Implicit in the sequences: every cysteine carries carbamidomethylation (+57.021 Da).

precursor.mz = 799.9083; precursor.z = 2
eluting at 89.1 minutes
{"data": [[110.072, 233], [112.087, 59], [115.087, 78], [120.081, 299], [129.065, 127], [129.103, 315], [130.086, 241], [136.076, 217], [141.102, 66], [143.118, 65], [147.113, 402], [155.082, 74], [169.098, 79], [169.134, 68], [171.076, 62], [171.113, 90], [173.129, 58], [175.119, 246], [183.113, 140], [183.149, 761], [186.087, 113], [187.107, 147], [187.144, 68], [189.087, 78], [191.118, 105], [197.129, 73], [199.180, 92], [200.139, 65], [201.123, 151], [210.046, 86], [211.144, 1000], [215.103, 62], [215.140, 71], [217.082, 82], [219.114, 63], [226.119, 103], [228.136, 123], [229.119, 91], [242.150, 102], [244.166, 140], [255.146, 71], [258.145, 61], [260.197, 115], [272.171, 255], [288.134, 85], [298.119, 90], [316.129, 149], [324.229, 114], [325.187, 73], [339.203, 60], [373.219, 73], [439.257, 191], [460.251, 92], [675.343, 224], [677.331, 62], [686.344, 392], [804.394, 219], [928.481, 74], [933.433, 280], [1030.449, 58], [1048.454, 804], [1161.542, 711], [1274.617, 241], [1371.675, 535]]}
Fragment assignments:
211.144  int. PL
1048.454  y(9)
183.149  int. PL-CO
1161.542  y(10)
1371.675  y(12)
686.344  y(12)++
933.433  y(8)
272.171  y(2)
175.119  y(1)
1274.617  y(11)
675.343  y(6)
804.394  y(7)
439.257  int. PLID
201.123  int. ID-CO
129.065  b(2)
228.136  b(3)
324.229  int. PLI
460.251  y(4)
229.119  int. ID
171.113  int. AV
217.082  int. ES
189.087  int. ST
325.187  b(4)
373.219  y(3)
197.129  int. VP
255.146  y(2)-NH3
169.134  int. VP-CO
200.139  a(3)
143.118  int. AV-CO
677.331  y(12)-H2O++
171.076  int. ST-H2O
112.087  R-NH3 immonium
1030.449  y(9)-H2O
Putative peptide: GAVPLIDEESQSTPR, probability 0.99
Mods: none
Calculated monoisotopic mass: 1597.7948 Da
Error: +4.6 ppm
Backbone bonds with an ion: 12 of 14
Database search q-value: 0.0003

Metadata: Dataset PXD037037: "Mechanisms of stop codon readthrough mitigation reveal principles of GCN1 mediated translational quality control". Species listed for the study: Caenorhabditis elegans and Homo sapiens. Proteins were proteolysed with trypsin. Instrument and fragmentation method: Q Exactive HF, HCD.